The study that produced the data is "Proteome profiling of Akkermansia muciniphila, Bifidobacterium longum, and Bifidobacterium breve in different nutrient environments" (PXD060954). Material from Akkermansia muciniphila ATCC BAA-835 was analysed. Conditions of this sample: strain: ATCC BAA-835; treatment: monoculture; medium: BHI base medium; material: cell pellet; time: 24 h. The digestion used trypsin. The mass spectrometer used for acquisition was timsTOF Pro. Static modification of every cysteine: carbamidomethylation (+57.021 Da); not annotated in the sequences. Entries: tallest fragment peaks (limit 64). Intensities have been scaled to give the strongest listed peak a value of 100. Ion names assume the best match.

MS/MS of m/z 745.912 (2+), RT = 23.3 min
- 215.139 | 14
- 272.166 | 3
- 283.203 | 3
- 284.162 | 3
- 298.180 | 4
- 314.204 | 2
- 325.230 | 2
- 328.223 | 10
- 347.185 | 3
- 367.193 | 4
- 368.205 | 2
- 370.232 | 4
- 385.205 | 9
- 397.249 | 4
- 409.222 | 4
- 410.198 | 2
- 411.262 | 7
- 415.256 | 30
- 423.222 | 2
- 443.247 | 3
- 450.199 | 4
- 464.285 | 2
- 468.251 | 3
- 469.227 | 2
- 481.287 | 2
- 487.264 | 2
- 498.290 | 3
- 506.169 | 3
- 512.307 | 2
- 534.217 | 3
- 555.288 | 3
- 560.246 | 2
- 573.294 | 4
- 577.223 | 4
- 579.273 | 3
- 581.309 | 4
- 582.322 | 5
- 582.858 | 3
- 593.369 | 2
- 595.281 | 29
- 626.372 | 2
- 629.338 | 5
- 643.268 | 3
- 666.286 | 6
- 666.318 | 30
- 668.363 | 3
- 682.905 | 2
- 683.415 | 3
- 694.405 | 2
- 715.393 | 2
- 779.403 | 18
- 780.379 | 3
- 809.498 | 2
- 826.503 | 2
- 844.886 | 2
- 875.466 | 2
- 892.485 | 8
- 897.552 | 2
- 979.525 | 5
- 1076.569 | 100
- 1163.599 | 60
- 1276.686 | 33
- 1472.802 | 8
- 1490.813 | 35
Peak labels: 215.139 b2, 328.223 b3, 385.205 int. ISPS, 397.249 b4-18, 409.222 y3, 411.262 int. IISP, 415.256 b4, 512.307 b5, 573.294 y11-18(2+), 595.281 y5, 666.318 y6, 694.405 b7-18, 779.403 y7, 875.466 y8-17, 892.485 y8, 979.525 y9, 1076.569 y10, 1163.599 y11, 1276.686 y12, 1490.813 prec
Putative peptide: TIISPSLLAADFSR, 99%
Modified residues: none
Share of listed intensity explained: 75%
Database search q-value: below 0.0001
Protein match: Ribulose-phosphate 3-epimerase (rpe, B2UM28)
Residues: 2-15
Stretches of unproven order: T1-I2, A10-D11, F12-R14